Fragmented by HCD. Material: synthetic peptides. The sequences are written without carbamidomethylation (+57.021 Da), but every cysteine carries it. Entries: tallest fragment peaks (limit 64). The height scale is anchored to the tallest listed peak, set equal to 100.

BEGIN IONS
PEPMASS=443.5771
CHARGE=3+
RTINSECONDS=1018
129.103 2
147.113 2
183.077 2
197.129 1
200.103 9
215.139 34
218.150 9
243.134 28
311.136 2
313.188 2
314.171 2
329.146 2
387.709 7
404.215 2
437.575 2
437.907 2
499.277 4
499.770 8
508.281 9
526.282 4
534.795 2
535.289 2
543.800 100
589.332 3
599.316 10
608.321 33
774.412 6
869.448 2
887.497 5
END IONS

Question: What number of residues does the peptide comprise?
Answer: Its length is 13 residues.

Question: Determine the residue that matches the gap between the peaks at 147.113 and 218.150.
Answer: Spacing 71.037 -> alanine (A), residue mass 71.037.

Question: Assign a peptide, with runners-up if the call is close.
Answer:
* LEAQLGQGKGEAK	high

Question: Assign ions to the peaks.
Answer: y1-H2O = 129.103, y1 = 147.113, internal AQ = 200.103, a2 = 215.139, y2 = 218.150, b2 = 243.134, internal EAQ-H2O = 311.136, internal AQL = 313.188, b3 = 314.171, internal EAQ = 329.146, y8++ = 387.709, y4 = 404.215, precursor-H2O+++ = 437.575, precursor-NH3+++ = 437.907, y10-H2O++ = 499.277, y10-NH3++ = 499.770, y10++ = 508.281, y11-H2O++ = 534.795, y11-NH3++ = 535.289, y11++ = 543.800, y6 = 589.332, y12-H2O++ = 599.316, y12++ = 608.321, y8 = 774.412, y9 = 887.497

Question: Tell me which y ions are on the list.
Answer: y1, y2, y4, y6, y8, y9, y10, y11 and y12.